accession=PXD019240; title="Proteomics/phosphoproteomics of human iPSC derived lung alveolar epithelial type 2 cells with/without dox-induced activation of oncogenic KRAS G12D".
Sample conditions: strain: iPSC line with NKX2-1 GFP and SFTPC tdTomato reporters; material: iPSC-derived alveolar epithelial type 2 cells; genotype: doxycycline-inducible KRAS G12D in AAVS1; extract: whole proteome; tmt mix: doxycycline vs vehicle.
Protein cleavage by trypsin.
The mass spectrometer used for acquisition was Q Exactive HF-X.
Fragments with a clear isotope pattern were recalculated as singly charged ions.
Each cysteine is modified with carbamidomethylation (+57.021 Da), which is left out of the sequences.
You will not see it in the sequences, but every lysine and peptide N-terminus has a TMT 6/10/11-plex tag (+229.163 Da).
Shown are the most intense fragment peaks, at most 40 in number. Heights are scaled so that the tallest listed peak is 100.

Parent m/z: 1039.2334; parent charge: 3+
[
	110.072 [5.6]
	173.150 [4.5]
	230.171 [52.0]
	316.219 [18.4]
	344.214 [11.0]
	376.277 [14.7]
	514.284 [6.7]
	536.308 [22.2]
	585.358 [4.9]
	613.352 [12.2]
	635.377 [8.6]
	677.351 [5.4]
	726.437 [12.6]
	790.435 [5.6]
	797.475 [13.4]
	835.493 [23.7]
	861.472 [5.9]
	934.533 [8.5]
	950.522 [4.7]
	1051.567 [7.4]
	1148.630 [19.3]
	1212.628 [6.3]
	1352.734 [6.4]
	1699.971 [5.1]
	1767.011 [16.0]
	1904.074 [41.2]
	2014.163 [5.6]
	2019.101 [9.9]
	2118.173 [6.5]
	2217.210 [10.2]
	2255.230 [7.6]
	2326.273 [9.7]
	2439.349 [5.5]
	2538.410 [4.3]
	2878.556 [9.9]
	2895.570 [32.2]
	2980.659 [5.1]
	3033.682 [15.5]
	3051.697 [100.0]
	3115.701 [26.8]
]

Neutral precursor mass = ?
(m/z − 1.00728) × 3 = 3114.678 Da.

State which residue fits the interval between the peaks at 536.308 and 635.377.
Gap: 99.069 | Match: valine (V) | Residue mass: 99.068

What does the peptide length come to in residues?
It has 22 residues.

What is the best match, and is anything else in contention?
NM(ox)SVIAHVDHGKSTLTDSLVCK
Confidence: near certain, 99%

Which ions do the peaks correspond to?
110.072 (imm. H), 230.171 (whole tag), 316.219 (a1), 344.214 (b1), 376.277 (y1), 514.284 (b3-CH4SO), 536.308 (y2), 613.352 (b4-CH4SO), 635.377 (y3), 677.351 (b4), 726.437 (b5-CH4SO), 790.435 (b5), 797.475 (b6-CH4SO), 835.493 (y5), 861.472 (b6), 934.533 (b7-CH4SO), 950.522 (y6), 1051.567 (y7), 1148.630 (b9-CH4SO), 1212.628 (b9), 1352.734 (y10), 1699.971 (b12-CH4SO), 1767.011 (y12), 1904.074 (y13), 2019.101 (y14), 2118.173 (y15), 2217.210 (b17-CH4SO), 2255.230 (y16), 2326.273 (y17), 2439.349 (y18), 2538.410 (y19), 3115.701 (prec)

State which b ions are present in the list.
b1, b4, b5, b6 and b9.